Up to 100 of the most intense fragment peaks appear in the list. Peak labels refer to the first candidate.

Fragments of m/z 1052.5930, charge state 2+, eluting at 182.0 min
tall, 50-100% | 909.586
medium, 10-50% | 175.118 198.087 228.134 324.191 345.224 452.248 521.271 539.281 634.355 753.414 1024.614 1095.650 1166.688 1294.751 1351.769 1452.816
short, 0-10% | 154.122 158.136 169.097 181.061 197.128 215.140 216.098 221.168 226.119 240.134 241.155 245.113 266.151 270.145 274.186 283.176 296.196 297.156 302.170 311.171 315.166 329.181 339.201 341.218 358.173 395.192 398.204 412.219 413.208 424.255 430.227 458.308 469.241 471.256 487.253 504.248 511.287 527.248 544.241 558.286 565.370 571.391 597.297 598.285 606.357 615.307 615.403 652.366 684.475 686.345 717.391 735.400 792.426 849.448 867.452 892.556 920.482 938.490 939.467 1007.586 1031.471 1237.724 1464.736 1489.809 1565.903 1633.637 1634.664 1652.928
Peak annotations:
175.118 → y1
197.128 → a2
198.087 → QS-H2O internal
215.140 → LT internal
216.098 → QS internal
226.119 → PQ internal
228.134 → VQ internal
274.186 → y2
296.196 → a3
297.156 → VQS-H2O internal
302.170 → SLT internal
311.171 → QSL-H2O internal
315.166 → VQS internal
324.191 → b3
329.181 → QSL internal
339.201 → PQL internal
341.218 → LVQ internal
345.224 → y3
424.255 → a4
430.227 → QSLT internal
452.248 → b4
458.308 → y4
511.287 → a5
521.271 → b5-H2O
539.281 → b5
565.370 → PQLLL internal
571.391 → y5
634.355 → b6-H2O
652.366 → b6
684.475 → y6
735.400 → b7-H2O
753.414 → b7
792.426 → b8-H2O
849.448 → b9-H2O
867.452 → b9
892.556 → y8-NH3
909.586 → y8
920.482 → b10-H2O
938.490 → b10
1007.586 → y9-NH3
1024.614 → y9
1095.650 → y10
1166.688 → y11
1237.724 → y12
1294.751 → y13
1351.769 → y14
1452.816 → y15
1565.903 → y16
1652.928 → y17
Match: (pyro)-QLVQSLTGGAAADPQLLLAVR - 99%
Elemental formula: C93H158N26O29
Calculated monoisotopic mass: 2103.1688 Da
Precursor mass error: +1.3 ppm
Backbone bonds with an ion: 17 of 20
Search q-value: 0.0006
Source protein: CBM20 domain-containing protein (CHLRE_17g719900v5, A0A2K3CQ83)
Residues: 979-999
Taxon: Chlamydomonas reinhardtii
Measured neutral mass: 2103.171 Da
Stretches of unproven order: Q1-V3, P14-Q15

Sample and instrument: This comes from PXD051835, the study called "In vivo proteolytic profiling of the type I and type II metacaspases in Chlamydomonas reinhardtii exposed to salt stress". Sample source (organism): Chlamydomonas reinhardtii. The study maps in vivo protease substrates of the two metacaspases (type I and type II) of the green alga Chlamydomonas reinhardtii under standard conditions and salt stress. Wild type and each metacaspase mutant were differentially labelled at protein N-termini, mixed 1:1, and N-terminal peptides enriched, giving four mixed samples (two mutants by two conditions). Sample details: material: cells; extract: N-terminal peptides enriched by strong cation exchange; mix: wild type (light label) and metacaspase mutant (heavy label). Proteins were subjected to digestion with trypsin. MS/MS on Q Exactive HF, fragmentation by HCD.